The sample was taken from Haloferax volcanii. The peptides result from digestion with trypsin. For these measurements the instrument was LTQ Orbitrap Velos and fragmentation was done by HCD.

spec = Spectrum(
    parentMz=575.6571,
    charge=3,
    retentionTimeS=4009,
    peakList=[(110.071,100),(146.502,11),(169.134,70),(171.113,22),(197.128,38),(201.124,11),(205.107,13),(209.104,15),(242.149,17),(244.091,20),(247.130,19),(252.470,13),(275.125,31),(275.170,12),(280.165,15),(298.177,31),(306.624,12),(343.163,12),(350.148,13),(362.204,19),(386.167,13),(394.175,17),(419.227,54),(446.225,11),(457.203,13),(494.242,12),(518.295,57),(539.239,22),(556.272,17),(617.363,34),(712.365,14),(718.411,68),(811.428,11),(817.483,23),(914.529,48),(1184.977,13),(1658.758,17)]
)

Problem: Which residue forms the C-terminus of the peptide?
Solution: It is lysine (K).

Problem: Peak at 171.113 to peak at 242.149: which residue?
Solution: For a gap of 71.036, the match is alanine (A), with residue mass 71.037.

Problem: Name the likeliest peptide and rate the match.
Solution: VAAANEVGVPVTVVGSGAK (near certain)

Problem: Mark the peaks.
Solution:
169.134 → int(VP-CO)
171.113 → b2
197.128 → int(VP)
201.124 → y2-NH3
242.149 → b3
244.091 → int(NE)
275.170 → y3
280.165 → int(PVT-H2O)
298.177 → int(PVT)
343.163 → int(NEV)
362.204 → y4
386.167 → int(AANE)
419.227 → y5
518.295 → y6
539.239 → b6-NH3
556.272 → b6
617.363 → y7
712.365 → b8
718.411 → y8
811.428 → b9
817.483 → y9
914.529 → y10

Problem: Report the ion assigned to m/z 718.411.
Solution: m/z 718.411 is labelled y8, which refers to the last 8 residues (TVVGSGAK), charge 1+.